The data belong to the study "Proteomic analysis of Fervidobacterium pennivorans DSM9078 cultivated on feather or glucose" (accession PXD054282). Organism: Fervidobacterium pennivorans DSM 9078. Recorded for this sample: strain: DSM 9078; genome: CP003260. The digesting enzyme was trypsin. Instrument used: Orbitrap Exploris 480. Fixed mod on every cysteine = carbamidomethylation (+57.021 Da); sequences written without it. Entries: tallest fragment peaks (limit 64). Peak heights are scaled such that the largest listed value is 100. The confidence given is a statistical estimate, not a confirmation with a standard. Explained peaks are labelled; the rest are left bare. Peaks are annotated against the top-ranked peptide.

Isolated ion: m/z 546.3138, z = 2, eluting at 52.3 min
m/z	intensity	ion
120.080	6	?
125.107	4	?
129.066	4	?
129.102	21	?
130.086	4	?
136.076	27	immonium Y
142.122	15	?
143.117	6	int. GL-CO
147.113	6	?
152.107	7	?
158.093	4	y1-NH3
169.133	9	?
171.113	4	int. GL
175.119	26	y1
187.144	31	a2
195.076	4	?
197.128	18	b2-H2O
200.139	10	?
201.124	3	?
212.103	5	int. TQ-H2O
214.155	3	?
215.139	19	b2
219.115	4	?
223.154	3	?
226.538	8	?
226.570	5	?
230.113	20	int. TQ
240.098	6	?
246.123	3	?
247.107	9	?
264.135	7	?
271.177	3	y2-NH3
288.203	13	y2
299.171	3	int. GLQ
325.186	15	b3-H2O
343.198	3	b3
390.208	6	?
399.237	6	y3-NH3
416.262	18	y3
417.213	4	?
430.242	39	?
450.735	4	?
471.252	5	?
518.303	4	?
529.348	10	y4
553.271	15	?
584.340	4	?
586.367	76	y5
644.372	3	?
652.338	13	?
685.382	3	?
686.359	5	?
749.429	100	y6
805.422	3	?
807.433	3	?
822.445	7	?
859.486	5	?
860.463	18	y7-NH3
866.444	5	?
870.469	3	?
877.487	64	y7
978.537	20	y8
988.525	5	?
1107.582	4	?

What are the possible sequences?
{"LTQYGLQLR": "almost certain, 99%"}
Another precursor seems to contribute: KNIDITQGLVYSQR, charge 3, m/z 545.63; its peaks: y3 (390.208); y4 (553.271); b5 (584.340); y5 (652.338); y7 (822.445); b8 (870.469)